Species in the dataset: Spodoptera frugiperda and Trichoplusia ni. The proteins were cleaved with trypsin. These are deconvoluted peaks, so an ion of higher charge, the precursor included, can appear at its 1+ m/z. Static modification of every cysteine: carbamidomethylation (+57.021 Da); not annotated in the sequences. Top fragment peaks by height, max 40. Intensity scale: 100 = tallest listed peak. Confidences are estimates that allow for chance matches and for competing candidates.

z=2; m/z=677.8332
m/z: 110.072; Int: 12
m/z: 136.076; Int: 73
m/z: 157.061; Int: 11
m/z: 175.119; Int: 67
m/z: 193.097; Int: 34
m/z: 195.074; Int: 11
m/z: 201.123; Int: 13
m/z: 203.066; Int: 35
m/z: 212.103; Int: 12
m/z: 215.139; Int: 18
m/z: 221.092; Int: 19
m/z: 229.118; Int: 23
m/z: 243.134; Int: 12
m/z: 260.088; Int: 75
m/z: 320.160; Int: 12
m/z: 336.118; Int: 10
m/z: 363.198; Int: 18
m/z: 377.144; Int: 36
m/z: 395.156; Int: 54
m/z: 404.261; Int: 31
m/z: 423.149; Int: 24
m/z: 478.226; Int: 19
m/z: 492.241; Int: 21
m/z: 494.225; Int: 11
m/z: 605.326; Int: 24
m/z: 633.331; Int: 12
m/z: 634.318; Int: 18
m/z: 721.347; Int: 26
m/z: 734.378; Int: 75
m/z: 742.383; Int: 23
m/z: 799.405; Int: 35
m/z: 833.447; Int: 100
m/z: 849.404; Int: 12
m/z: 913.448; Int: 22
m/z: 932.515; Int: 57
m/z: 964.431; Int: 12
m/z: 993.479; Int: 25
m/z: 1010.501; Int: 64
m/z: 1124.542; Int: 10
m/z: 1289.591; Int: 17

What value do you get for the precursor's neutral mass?
1353.652 Da, from (m/z − 1.00728) × 2.

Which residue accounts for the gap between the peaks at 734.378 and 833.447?
That is a gap of 99.069, so it matches valine (V) (residue mass 99.068).

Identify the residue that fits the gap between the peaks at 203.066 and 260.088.
The two peaks differ by 57.022; this matches glycine (G), residue mass 57.021.

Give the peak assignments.
175.119 y1 +R; 404.261 y3 +TK; 633.331 y5 +ND; 734.378 y6 +T; 833.447 y7 +V; 932.515 y8 +V; 634.318 y11^2 +DGY; 203.066 b2 +SD; 260.088 b3 +G; 423.149 b4 +Y; 395.156 a4; 193.097 internal GY-28; 201.123 internal VT; 221.092 internal GY; 320.160 internal GYV; 336.118 internal DGY; 136.076 immonium Y

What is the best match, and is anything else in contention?
SDGYVVTNDTKR
Match confidence: very high, 99%
Alternative assignments: none

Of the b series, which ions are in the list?
b2, b3 and b4.

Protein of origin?
Probable glutamine--tRNA ligase (LOC118263584, A0A9R0F5V4, Spodoptera frugiperda), residues 252 to 263; the same sequence is also encoded elsewhere (other genes: 2).